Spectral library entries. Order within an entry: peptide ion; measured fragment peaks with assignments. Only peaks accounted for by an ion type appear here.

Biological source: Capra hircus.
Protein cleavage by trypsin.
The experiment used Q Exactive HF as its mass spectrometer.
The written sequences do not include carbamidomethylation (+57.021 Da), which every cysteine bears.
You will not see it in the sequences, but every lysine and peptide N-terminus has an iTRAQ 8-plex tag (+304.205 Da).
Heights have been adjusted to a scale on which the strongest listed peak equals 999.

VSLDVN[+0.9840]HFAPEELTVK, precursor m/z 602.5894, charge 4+
BEGIN PEAKS
  102.055 254 "imm(E)"
  110.071 374 "imm(H)"
  305.209 170 "intact tag"
  356.142 300 "int. PEE"
  400.162 54 "int. N[+0.9840]HF"
  451.314 999 "y1"
  471.199 58 "int. N[+0.9840]HFA"
  526.786 73 "b7-H2O²⁺"
  535.790 552 "b7²⁺"
  550.383 335 "y2"
  600.318 90 "b8-H2O²⁺"
  609.323 219 "b8²⁺"
  644.844 282 "b9²⁺"
  651.431 171 "y3"
  719.421 336 "b4"
  757.891 81 "b11²⁺"
  818.484 108 "b5"
  933.520 178 "b6"
  1070.581 88 "b7"
  1288.682 101 "b9"
END PEAKS
ID confidence: very strong

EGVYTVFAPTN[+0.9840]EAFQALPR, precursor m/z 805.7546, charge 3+
BEGIN PEAKS
  101.071 82 "imm(Q)"
  102.055 97 "imm(E)"
  136.076 566 "imm(Y)"
  141.103 78 "int. AP-CO"
  169.097 76 "int. AP"
  171.113 230 "int. PT-CO"
  175.119 197 "y1"
  199.108 117 "int. PT"
  255.145 248 "y2-NH3"
  272.172 540 "y2"
  296.123 124 "int. PTN[+0.9840]-H2O"
  305.209 147 "intact tag"
  314.135 287 "int. PTN[+0.9840]"
  316.114 98 "int. N[+0.9840]EA"
  347.172 131 "int. AFQ"
  385.256 121 "y3"
  434.250 359 "b1"
  443.175 167 "int. PTN[+0.9840]E"
  456.295 178 "y4"
  491.272 429 "b2"
  514.216 118 "int. PTN[+0.9840]EA"
  562.343 329 "a3"
  584.351 137 "y5"
  590.342 999 "b3"
  725.411 115 "a4"
  731.417 262 "y6"
  753.404 476 "b4"
  802.455 267 "y7"
  836.441 808 "b5-H2O"
  854.452 568 "b5"
  925.521 97 "a6"
  931.500 308 "y8"
  935.511 239 "b6-H2O"
  953.516 361 "b6"
  1046.521 223 "y9"
  1100.589 166 "b7"
  1147.574 252 "y10"
  1244.624 538 "y11"
  1315.652 97 "y12"
  1462.733 75 "y13"
END PEAKS
ID confidence: very strong